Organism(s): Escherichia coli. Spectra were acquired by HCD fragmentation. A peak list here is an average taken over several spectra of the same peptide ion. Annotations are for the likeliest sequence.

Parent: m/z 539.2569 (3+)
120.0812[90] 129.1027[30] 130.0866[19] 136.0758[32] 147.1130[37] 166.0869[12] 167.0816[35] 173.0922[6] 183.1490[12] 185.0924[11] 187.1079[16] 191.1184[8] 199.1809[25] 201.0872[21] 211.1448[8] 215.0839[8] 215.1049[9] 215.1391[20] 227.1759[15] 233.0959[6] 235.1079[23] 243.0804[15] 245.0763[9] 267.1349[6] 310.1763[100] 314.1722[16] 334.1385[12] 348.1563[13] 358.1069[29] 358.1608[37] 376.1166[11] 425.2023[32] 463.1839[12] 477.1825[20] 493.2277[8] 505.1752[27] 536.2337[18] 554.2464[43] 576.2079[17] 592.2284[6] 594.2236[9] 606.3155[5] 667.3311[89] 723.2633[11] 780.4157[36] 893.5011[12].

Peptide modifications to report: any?
No, nothing to report.

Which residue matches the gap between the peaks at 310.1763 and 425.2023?
The spacing comes out at 115.0260. That corresponds to aspartate (D), residue mass 115.0269.

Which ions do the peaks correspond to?
y1	147.1130
y2	310.1763
y3	425.2023
y4	554.2464
y5	667.3311
y6	780.4157
y7	893.5011
b3	376.1166
b5	594.2236
b6	723.2633
y1-18	129.1027
y1-17	130.0866
y4-18	536.2337
b2-18	243.0804
b3-18	358.1069
b4-18	505.1752
b5-18	576.2079
a2	233.0959
int(AE-28)	173.0922
int(LL-28)	199.1809
int(AE)	201.0872
int(LL)	227.1759
int(ED)	245.0763
int(AEL)	314.1722
int(DFA)	334.1385
int(FAE)	348.1563
int(LED)	358.1608
int(DFAE)	463.1839
F immonium	120.0812
Y immonium	136.0758

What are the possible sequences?
EMDFAELLLEDYK (firm)

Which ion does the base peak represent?
m/z 310.1763 is y2: the last 2 residues (YK), charge 1+.

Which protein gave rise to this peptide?
Glutamate decarboxylase alpha (gadA, P69908), residues 430 to 442 (other genes whose proteins hold it: 1).

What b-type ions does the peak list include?
b3, b5 and b6.

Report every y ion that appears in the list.
y1, y2, y3, y4, y5, y6 and y7.